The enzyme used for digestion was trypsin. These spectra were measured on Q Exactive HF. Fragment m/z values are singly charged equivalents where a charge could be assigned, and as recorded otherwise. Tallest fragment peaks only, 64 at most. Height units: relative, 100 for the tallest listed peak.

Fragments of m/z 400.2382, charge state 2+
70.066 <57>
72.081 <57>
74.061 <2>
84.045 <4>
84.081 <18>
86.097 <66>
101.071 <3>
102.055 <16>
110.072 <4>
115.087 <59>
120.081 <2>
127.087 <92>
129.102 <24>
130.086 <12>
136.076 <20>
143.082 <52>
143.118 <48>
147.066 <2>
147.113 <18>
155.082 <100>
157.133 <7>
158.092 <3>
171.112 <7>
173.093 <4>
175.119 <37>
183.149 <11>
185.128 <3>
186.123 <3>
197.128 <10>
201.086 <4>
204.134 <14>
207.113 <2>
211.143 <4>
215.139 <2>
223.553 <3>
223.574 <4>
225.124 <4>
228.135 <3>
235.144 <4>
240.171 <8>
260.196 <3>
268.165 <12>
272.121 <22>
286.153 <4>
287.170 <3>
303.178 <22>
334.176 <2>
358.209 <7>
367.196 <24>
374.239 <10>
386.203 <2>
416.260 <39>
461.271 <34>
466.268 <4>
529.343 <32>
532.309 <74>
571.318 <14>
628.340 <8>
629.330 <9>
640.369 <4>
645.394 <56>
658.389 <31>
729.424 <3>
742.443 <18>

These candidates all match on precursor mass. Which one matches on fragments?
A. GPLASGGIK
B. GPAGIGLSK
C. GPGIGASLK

Candidate A, GPLASGGIK.

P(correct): 99%
Assigned peaks: 155.082 b_2, 127.087 a_2, 532.309 y_6, 86.097 immonium L/I, 70.066 immonium P, 645.394 y_7, 143.118 internal-GI-CO, 461.271 y_5, 129.102 y_1-H2O, 742.443 y_8, 147.113 y_1, 84.081 immonium K-NH3, 268.165 b_3, 130.086 y_1-NH3, 183.149 internal-PL-CO, 374.239 y_4, 240.171 a_3, 157.133 internal-LA-CO, 171.112 internal-GI, 211.143 internal-PL, 260.196 y_2, 228.135 internal-GGI, 185.128 internal-LA